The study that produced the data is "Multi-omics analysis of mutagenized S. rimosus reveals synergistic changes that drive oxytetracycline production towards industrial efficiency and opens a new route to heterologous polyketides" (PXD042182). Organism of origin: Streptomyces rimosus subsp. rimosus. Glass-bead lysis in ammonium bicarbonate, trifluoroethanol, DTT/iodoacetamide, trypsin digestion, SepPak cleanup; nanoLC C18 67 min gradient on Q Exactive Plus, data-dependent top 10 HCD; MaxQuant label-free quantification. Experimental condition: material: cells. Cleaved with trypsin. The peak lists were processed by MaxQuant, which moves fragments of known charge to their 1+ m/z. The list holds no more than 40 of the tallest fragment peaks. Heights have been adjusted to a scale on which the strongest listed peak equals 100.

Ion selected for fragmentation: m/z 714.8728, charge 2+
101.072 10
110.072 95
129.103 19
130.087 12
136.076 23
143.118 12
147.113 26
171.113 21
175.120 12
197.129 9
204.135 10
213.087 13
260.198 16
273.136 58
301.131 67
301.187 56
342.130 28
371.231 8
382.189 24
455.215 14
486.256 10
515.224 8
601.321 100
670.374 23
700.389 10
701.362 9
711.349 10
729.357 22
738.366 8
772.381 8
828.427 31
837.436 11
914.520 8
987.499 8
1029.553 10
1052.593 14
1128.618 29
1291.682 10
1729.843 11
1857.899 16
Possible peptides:
1. HYVDTLVPDELK	secure
Mods: none
Mass error: +1.0 ppm
Explained intensity: 75%
Bonds covered: 8 of 11
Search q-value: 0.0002
From protein: Phosphoenolpyruvate carboxylase (ppc, A0ABY3Z4W4)
Residues: 822-833
Organism: Streptomyces rimosus
Order not fixed by the main ion series: T5-L6, P8-E10
Fragment annotation:
101.072 10 n/a
110.072 95 immonium H
129.103 19 y1-H2O
130.087 12 y1-NH3
136.076 23 immonium Y
143.118 12 n/a
147.113 26 y1
171.113 21 n/a
175.120 12 n/a
197.129 9 internal VP
204.135 10 n/a
213.087 13 internal PD
260.198 16 y2
273.136 58 a2
301.131 67 b2
301.187 56 n/a
342.130 28 internal PDE
371.231 8 y3-H2O
382.189 24 b3-H2O
455.215 14 internal PDEL
486.256 10 y4-H2O
515.224 8 b4
601.321 100 y5
670.374 23 n/a
700.389 10 y6
701.362 9 a6
711.349 10 b6-H2O
729.357 22 b6
738.366 8 n/a
772.381 8 n/a
828.427 31 b7
837.436 11 n/a
914.520 8 y8
987.499 8 n/a
1029.553 10 y9
1052.593 14 n/a
1128.618 29 y10
1291.682 10 y11
1729.843 11 n/a
1857.899 16 n/a